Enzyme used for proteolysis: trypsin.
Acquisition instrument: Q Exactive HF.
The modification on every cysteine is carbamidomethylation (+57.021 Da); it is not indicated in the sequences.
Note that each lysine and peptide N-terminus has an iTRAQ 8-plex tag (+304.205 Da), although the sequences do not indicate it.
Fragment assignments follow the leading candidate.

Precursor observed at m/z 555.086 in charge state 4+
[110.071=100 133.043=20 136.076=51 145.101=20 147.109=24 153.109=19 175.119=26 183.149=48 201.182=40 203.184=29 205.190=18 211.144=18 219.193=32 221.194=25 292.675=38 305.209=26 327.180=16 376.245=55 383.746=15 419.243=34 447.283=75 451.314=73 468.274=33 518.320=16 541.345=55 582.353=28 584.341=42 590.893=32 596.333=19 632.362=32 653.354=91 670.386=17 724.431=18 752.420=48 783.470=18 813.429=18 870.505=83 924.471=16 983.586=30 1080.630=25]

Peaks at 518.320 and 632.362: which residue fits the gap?
The gap is 114.042, which matches asparagine (N), residue mass 114.043.

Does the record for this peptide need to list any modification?
None to report.

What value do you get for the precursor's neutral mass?
Taking the proton mass 1.00728 off the m/z and then multiplying by 4 gives 2216.315 Da.

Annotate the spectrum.
136.076 Imm-Y
305.209 tag ion
451.314 y1
518.320 b2
590.893 y5^2+
632.362 b3
924.471 b5

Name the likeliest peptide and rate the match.
NVNYEIPSLKK
Certainty: 0.99
Looks chimeric with: AAHPLSIEPIGVR (3+), giving y1 175.119, b2 447.283, y5 541.345, b3 584.341, y6 670.386, y7 783.470, y9 983.586, y10 1080.630